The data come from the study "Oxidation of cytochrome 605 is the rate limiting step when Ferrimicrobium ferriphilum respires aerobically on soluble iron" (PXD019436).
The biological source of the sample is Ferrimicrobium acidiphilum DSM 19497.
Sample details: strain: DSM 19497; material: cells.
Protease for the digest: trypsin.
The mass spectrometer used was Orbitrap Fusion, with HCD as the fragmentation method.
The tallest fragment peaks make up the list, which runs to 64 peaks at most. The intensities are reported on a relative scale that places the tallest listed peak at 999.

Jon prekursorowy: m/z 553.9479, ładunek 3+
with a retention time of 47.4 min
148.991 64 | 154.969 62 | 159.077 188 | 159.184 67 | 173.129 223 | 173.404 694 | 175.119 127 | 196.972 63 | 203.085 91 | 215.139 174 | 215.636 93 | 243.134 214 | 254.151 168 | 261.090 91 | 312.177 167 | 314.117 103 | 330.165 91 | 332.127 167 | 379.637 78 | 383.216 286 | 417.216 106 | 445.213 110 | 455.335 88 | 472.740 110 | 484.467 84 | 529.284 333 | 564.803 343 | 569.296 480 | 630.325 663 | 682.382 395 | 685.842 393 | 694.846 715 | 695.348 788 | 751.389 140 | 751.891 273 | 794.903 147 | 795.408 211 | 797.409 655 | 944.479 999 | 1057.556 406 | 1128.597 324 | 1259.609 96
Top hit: ASIEMALFDLWAHR
Confidence: confident, 99%
Calculated monoisotopic mass: 1658.8239 Da
Precursor mass error: -1.2 ppm
Intensity explained: 83%
Protein match: o-succinylbenzoate synthase (menC, A0A0D8FWR5)
Stretches of unproven order: none
Fragment matches:
159.077,b_2
175.119,y_1
203.085,MA internal
215.139,IE-CO internal
243.134,IE internal
254.151,b_3-H2O
261.090,EM internal
312.177,y_2
314.117,EMA-H2O internal
330.165,SIE internal
332.127,EMA internal
383.216,y_3
445.213,IEMA internal
472.740,y_7(2+)
529.284,y_8(2+)
564.803,y_9(2+)
569.296,y_4
630.325,y_10(2+)
682.382,y_5
685.842,y_11-H2O(2+)
694.846,y_11(2+)
695.348,y_11(2+)+i
751.389,y_12(2+)
794.903,y_13(2+)
795.408,y_13(2+)+i
797.409,y_6
944.479,y_7
1057.556,y_8
1128.597,y_9
1259.609,b_11-H2O